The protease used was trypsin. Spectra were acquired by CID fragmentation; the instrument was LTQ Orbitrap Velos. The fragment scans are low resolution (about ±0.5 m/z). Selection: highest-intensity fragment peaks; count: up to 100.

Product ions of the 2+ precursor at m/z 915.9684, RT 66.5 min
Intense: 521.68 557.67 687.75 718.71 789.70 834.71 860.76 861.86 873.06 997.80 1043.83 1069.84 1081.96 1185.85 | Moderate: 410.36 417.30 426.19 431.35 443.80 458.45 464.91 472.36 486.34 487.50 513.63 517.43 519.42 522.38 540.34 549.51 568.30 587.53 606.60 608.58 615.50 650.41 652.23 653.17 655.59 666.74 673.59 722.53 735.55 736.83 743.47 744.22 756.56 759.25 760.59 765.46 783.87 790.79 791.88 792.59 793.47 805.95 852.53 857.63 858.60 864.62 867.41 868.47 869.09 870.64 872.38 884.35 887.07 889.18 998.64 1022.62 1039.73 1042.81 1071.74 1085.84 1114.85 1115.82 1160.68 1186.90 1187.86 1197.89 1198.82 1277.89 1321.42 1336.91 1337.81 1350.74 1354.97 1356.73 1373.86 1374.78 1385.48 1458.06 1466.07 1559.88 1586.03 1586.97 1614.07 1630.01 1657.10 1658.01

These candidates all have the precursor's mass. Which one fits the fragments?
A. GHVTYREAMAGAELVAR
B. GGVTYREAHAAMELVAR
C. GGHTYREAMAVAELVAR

The answer is GGVTYREAHAAMELVAR, option B.

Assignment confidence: 99%
Peaks accounted for:
- y4+, 458.45
- y5+, 587.53
- y6+, 718.71
- y7+, 789.70
- y8+, 860.76
- y9+, 997.80
- y11+, 1197.89
- y13++, 759.25
- b8+, 834.71
- b10+, 1042.81
- b11++, 557.67
- b13+, 1373.86
- b13++, 687.75
- b15+, 1586.03
- b16+, 1657.10
- y12-NH3+, 1336.91
- a6+, 606.60
- a11+, 1085.84
- y7+ 13C, 790.79
- y9+ 13C, 998.64
- b13+ 13C, 1374.78
- b16+ 13C, 1658.01